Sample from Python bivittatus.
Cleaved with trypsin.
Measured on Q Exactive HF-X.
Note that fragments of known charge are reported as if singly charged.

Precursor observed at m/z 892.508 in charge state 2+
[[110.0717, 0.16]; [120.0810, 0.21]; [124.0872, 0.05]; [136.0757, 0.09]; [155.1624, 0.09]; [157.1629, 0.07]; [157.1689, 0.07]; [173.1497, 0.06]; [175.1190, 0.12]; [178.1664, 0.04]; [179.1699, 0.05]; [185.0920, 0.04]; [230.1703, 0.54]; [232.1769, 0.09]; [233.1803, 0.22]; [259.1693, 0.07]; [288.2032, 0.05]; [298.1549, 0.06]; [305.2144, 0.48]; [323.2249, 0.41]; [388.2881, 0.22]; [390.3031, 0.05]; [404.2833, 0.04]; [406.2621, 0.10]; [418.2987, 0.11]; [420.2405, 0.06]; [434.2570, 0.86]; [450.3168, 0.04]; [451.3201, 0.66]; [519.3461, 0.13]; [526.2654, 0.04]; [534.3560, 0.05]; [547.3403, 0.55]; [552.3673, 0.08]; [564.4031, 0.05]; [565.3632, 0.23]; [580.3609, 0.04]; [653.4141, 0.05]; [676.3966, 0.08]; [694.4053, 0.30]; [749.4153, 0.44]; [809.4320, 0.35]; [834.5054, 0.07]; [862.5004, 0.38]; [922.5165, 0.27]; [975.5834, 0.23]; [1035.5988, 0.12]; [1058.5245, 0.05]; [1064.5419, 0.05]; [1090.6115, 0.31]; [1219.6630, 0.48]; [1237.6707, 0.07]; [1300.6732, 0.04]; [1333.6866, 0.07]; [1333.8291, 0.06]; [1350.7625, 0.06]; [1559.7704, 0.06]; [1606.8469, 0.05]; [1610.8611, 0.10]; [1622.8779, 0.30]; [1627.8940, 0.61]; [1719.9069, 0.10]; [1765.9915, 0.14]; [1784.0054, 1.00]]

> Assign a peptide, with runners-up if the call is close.
(tmtpro)-ELW(ox)LIDENK(tmtpro)
P(correct): 90%

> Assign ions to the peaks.
precursor+ (1784.0054), b1+ (434.2570), y1+ (451.3201), b2+ (547.3403), b7+ (1219.6630), tag ion (305.2144), b3+ (749.4153), b4+ (862.5004), y4+ (809.4320), b6+ (1090.6115), y3+ (694.4053), y5+ (922.5165), y2+ (565.3632), b5+ (975.5834), a2+ (519.3461), y6+ (1035.5988), a1+ (406.2621), y3-H2O+ (676.3966), b8+ (1333.6866), y7+ (1237.6707), a4+ (834.5054), y8+ (1350.7625)